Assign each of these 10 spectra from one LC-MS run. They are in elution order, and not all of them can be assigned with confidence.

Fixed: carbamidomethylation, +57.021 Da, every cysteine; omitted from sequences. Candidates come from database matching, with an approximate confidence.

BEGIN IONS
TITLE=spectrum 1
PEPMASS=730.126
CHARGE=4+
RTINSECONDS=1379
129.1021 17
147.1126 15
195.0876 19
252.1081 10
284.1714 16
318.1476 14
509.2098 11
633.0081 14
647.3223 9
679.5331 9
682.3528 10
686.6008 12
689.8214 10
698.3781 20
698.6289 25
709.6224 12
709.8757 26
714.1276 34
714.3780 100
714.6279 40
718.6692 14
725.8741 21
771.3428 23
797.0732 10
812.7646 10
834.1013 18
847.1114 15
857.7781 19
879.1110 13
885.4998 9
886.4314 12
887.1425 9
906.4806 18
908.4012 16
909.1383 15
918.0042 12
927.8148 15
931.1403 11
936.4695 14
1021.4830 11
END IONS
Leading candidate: HGGQEVYHIHM(+15.99)HLLGGRPLGPM(+15.99)LAHK
Probability correct: 0.90
Also possible: nothing close
Labelled peaks: 129.10 y1-H2O | 147.11 y1 | 195.09 b2 | 252.11 b3 | 284.17 y2 | 509.21 b5 | 633.01 y17^3 | 714.13 prec-CH4SO^4 | 714.38 prec-CH4SO^4 13C | 714.63 prec-CH4SO^4 13C2 | 725.87 prec-NH3^4 | 771.34 b7 | 908.40 b8 | 1021.48 b9

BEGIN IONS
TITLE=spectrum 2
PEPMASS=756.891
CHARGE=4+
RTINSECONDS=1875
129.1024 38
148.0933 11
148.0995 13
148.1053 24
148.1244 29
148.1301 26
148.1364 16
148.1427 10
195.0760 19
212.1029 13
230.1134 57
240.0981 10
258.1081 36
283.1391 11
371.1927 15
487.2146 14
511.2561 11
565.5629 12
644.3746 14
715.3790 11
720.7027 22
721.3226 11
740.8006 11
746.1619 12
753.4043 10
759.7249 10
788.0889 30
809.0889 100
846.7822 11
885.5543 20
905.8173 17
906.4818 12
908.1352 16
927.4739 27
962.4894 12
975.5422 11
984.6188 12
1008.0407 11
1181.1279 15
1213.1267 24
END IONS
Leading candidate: TQQEIPNAETM(+15.99)KQTESHAVKIVVEAAR
Probability correct: 0.60
Also possible: nothing close
Labelled peaks: 212.10 b2-H2O | 230.11 b2 | 283.14 internal-PNA | 371.19 internal-QEI | 487.21 b4 | 644.37 y6 | 809.09 y22^3 | 846.78 y23^3 | 885.55 y8 | 984.62 y9 | 1181.13 y22-CH4SO^2 | 1213.13 y22^2

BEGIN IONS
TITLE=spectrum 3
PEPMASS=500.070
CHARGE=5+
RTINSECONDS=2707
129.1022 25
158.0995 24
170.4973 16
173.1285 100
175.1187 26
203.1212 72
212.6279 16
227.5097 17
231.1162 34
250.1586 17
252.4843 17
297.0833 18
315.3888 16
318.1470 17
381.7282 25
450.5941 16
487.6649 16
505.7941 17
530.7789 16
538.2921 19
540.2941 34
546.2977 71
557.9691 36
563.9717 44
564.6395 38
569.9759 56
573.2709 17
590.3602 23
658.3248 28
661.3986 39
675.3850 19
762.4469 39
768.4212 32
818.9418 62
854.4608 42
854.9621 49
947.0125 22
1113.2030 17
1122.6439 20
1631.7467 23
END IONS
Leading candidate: MVSLTGSIATGEHIISHTASSIKR
Probability correct: 0.90
Also possible: nothing close
Labelled peaks: 175.12 y1 | 203.12 a2 | 231.12 b2 | 318.15 b3 | 381.73 y7^2 | 450.59 y12^3 | 546.30 y15^3 | 569.98 y16^3 | 590.36 y5 | 658.32 b7-H2O | 661.40 y6 | 675.39 y12^2 | 762.45 y7 | 768.42 y14^2 | 818.94 y15^2 | 854.46 y16^2 | 854.96 y16^2 13C

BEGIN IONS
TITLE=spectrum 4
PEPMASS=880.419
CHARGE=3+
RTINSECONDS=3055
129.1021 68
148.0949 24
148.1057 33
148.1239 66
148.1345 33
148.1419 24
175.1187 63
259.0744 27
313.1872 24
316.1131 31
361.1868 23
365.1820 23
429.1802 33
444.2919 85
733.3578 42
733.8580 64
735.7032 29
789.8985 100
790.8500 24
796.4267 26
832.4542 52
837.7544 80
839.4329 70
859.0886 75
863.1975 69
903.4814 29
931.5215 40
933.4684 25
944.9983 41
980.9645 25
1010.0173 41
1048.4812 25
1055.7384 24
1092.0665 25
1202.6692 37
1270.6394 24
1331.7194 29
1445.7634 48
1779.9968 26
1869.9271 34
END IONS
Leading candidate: (-17.03)-QM(+15.99)LGEEM(+15.99)KVIASELGEERFSQGR
Probability correct: 0.90
Also possible: nothing close
Labelled peaks: 175.12 y1 | 259.07 b2 | 316.11 internal-GEE | 365.18 b4-CH4SO | 429.18 b4 | 733.36 y13^2 | 733.86 y13^2 13C | 789.90 y14^2 | 839.43 y15^2 | 859.09 prec-CH4SO^3 | 903.48 y16^2 | 1048.48 y9-NH3

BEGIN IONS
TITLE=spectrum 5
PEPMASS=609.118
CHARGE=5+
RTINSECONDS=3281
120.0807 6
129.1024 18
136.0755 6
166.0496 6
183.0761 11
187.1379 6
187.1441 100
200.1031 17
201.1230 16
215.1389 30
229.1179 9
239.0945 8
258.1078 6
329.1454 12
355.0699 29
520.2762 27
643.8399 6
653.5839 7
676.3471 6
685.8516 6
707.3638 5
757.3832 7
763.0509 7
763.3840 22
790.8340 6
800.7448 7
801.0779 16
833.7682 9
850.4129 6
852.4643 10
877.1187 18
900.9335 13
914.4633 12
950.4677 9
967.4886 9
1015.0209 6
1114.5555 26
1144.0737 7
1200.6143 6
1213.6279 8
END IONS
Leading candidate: TLAQEVLGTTKVTYGEHVFDFGKPFEK
Probability correct: 0.90
Also possible: nothing close
Labelled peaks: 120.08 immonium F | 129.10 y1-H2O | 136.08 immonium Y | 187.14 a2 | 200.10 internal-AQ | 201.12 internal-VT | 215.14 b2 | 229.12 internal-EV | 258.11 internal-QE | 329.15 internal-AQE | 520.28 y4 | 763.05 y20^3 | 800.74 y21^3 | 801.08 y21^3 13C | 833.77 y22^3 | 850.41 y14^2 | 852.46 y7 | 900.93 y15^2 | 950.47 y16^2 | 967.49 y8 | 1114.56 y9 | 1144.07 y20^2 | 1200.61 y21^2 | 1213.63 y10

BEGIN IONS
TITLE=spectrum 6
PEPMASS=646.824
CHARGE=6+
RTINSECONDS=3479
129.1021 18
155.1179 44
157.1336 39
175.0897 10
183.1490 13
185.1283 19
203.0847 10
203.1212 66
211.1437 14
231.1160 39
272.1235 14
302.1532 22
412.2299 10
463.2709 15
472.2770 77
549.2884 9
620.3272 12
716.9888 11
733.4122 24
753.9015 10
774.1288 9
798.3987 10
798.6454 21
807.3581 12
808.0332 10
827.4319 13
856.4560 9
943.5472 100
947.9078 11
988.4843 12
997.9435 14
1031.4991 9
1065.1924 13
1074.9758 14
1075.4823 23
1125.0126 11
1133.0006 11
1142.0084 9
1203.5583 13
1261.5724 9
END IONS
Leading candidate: VMALDGVVQTTERDEFIYHEMMTHVPLLAHGHAK
Probability correct: 0.60
Also possible: nothing close
Labelled peaks: 129.10 y1-H2O | 157.13 internal-AL-CO | 175.09 internal-MA-CO | 183.15 internal-PL-CO | 185.13 internal-AL | 203.08 internal-MA | 203.12 a2 | 211.14 internal-PL | 231.12 b2 | 272.12 internal-DGV | 302.15 b3 | 412.23 y4 | 472.28 y9^2 | 549.29 y5 | 620.33 y6 | 733.41 y7 | 943.55 y9 | 988.48 y25^3

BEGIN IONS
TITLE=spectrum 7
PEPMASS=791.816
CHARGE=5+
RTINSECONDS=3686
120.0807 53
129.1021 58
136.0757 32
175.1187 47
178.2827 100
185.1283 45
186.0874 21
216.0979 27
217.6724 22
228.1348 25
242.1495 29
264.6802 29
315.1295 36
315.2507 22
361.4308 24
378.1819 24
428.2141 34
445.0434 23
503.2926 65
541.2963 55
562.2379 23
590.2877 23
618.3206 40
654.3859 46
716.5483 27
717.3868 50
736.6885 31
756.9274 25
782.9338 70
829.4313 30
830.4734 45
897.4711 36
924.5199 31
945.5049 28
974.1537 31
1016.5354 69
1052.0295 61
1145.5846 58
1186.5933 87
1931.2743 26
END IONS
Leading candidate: IADQLIVGGGIANTFIAAQGHDVGKSLYEADLVDEAKR
Probability correct: 0.90
Also possible: nothing close
Labelled peaks: 120.08 immonium F | 136.08 immonium Y | 175.12 y1 | 185.13 b2 | 186.09 internal-AN | 216.10 internal-NT | 228.13 internal-GGI | 242.15 internal-QL | 315.13 internal-ADQ | 428.21 b4 | 503.29 y4 | 541.30 b5 | 618.32 y5 | 654.39 b6 | 717.39 y6 | 830.47 y7 | 924.52 b10 | 945.50 y8 | 1016.54 y9 | 1145.58 y10 | 1186.59 y22^2

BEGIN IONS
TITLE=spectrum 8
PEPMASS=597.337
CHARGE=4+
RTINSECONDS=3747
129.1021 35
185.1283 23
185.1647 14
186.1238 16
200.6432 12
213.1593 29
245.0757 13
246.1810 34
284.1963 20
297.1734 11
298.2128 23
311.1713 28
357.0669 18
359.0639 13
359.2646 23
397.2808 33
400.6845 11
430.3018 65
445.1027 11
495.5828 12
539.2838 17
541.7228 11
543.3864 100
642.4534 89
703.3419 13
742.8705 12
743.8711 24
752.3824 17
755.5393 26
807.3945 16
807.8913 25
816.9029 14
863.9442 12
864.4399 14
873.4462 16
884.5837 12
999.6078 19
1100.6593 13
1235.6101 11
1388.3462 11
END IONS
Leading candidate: QAKDIM(+15.99)DAGKLVTDELVIALVK
Probability correct: 0.90
Also possible: nothing close
Labelled peaks: 129.10 y1-H2O | 185.13 internal-IA | 185.16 internal-LV-CO | 186.12 internal-GK | 213.16 internal-LV | 245.08 internal-DE | 246.18 y2 | 284.20 internal-VIA | 298.21 internal-IAL | 311.17 b3-NH3 | 359.26 y3 | 397.28 internal-LVIA | 400.68 b7-H2O^2 | 430.30 y4 | 539.28 b5-NH3 | 543.39 y5 | 642.45 y6 | 703.34 b6 | 742.87 b14-H2O^2 | 755.54 y7 | 807.39 b15-H2O^2 | 807.89 b15-NH3^2 | 863.94 b16-H2O^2 | 864.44 b16-H2O^2 13C | 884.58 y8 | 999.61 y9 | 1100.66 y10

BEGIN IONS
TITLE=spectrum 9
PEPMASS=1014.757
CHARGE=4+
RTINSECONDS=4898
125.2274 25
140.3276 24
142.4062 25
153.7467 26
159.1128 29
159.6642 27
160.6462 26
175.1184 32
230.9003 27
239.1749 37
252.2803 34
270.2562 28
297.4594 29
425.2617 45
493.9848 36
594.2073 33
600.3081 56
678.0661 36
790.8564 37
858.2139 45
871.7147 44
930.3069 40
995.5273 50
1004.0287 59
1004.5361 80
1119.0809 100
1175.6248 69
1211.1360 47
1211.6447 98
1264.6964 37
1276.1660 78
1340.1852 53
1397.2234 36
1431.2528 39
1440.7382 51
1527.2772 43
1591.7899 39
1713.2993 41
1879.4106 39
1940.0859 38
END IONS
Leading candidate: SVNSMGLGIM(+15.99)GGGSLEEALTELETGRADAVVVLENDLHR
Probability correct: 0.30
Also possible: SVNSM(+15.99)GLGIMGGGSLEEALTELETGRADAVVVLENDLHR [0.30]
The site of the modification is ambiguous.
Labelled peaks (top candidate): 159.11 a2 | 175.12 y1 | 425.26 y3 | 995.53 y8 | 1004.03 y18^2 | 1004.54 y18^2 13C | 1119.08 y20^2 | 1175.62 y21^2 | 1211.14 y22^2 | 1211.64 y22^2 13C | 1264.70 y11 | 1340.19 y24^2 | 1431.25 y26-H2O^2

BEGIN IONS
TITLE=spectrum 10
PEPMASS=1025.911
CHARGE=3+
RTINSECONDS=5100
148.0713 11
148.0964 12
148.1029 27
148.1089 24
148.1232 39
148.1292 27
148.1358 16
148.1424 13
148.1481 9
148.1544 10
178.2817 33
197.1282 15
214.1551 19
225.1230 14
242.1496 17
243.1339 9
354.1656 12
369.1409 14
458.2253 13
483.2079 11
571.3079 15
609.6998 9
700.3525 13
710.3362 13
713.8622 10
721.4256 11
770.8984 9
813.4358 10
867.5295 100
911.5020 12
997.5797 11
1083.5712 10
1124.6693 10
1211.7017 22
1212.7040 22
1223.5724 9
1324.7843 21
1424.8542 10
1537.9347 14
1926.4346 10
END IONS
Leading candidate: QLEEQVLEIESGAILVISGSLPPGVKLEK
Probability correct: 0.60
Also possible: nothing close
Labelled peaks: 214.16 a2 | 225.12 b2-NH3 | 242.15 b2 | 354.17 b3-NH3 | 483.21 b4-NH3 | 710.34 b6-NH3 | 867.53 y8 | 997.58 y20^2 | 1124.67 y11 | 1211.70 y12 | 1212.70 y12 13C | 1324.78 y13

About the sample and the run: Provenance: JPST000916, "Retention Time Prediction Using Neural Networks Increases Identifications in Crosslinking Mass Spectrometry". Biological source: Escherichia coli. The study develops a neural network (xiRT) to predict chromatographic retention times of crosslinked peptides and uses them to rescore crosslink identifications. Data come from a DSS-crosslinked E. coli lysate separated by SEC, SCX, hSAX and reversed-phase chromatography, and from a crosslinked Fanconi anaemia monoubiquitin ligase complex separated by SCX and reversed phase. Experimental condition: material: Fanconi anaemia monoubiquitin ligase complex; extract: SCX fractionation; fraction: SCX 25 to 28. Proteolytic enzyme: trypsin. Instrument for these spectra: Q Exactive.